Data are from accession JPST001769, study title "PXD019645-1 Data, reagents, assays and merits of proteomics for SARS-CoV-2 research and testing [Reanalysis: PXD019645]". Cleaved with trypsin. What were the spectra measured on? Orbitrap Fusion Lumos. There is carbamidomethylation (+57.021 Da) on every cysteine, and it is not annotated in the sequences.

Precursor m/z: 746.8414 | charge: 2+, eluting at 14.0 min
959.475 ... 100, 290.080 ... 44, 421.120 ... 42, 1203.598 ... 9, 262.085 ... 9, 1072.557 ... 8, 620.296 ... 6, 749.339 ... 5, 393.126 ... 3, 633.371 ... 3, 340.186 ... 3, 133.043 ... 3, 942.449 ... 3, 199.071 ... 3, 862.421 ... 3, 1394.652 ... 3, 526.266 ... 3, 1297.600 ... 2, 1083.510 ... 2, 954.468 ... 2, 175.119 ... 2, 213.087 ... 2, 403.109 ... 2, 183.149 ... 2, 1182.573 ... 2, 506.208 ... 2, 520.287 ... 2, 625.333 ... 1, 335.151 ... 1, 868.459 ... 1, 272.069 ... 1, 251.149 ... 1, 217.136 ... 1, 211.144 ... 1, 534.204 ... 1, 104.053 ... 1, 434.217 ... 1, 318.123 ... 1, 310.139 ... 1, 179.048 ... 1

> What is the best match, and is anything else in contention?
CEMIPIEWVCR
Estimated confidence: confident

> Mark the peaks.
m/z 175.12: y(1)
m/z 335.15: y(2)
m/z 434.22: y(3)
m/z 620.30: y(4)
m/z 749.34: y(5)
m/z 862.42: y(6)
m/z 959.48: y(7)
m/z 1072.56: y(8)
m/z 1203.60: y(9)
m/z 290.08: b(2)
m/z 421.12: b(3)
m/z 534.20: b(4)
m/z 318.12: y(2)-NH3
m/z 942.45: y(7)-NH3
m/z 272.07: b(2)-H2O
m/z 403.11: b(3)-H2O
m/z 133.04: a(1)
m/z 262.09: a(2)
m/z 393.13: a(3)
m/z 506.21: a(4)
m/z 183.15: internal IP-CO
m/z 211.14: internal IP
m/z 340.19: internal PIE
m/z 526.27: internal PIEW
m/z 625.33: internal PIEWV
m/z 104.05: immonium M

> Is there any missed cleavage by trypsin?
The peptide contains none.

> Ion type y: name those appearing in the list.
y1, y2, y3, y4, y5, y6, y7, y8 and y9.

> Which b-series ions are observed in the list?
b2, b3 and b4.

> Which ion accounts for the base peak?
mz=959.475; ion=y(7); description=the last 7 residues (PIEWVCR), charge 1+